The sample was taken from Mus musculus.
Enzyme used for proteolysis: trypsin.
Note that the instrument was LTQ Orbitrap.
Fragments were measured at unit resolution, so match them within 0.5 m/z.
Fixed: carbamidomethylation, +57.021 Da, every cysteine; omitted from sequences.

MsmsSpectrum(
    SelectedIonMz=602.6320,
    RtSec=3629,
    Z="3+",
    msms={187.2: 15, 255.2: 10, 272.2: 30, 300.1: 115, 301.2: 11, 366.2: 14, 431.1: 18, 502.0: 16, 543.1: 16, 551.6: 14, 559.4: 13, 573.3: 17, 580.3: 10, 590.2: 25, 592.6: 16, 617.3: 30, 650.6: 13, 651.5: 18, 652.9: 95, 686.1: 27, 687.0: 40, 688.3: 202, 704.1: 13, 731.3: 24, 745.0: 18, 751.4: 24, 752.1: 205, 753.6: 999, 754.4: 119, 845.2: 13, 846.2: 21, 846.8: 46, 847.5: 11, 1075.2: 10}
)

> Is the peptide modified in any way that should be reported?
Yes, it has a heavy SILAC label on K16.

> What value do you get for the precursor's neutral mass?
First m/z − 1.00728, then × 3: 1804.874 Da.

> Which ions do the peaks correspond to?
b2 (300.1), y12²⁺ (652.9), b6-H2O (686.1), y13²⁺ (688.3), y7 (731.3), y14²⁺ (753.6), y8 (846.2), y15²⁺ (846.8)

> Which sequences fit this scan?
LWMAAMQQDPVASSHK(+6.02) - very strong, 99%

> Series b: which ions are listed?
b2.

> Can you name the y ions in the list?
y7, y8, y12, y13, y14 and y15.

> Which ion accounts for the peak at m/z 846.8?
That peak, m/z 846.8, is y15²⁺: the last 15 residues (WMAAMQQDPVASSHK), charge 2+.

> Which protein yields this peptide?
Glutathione S-transferase omega-1 (Gsto1, O09131), residues 200 to 215.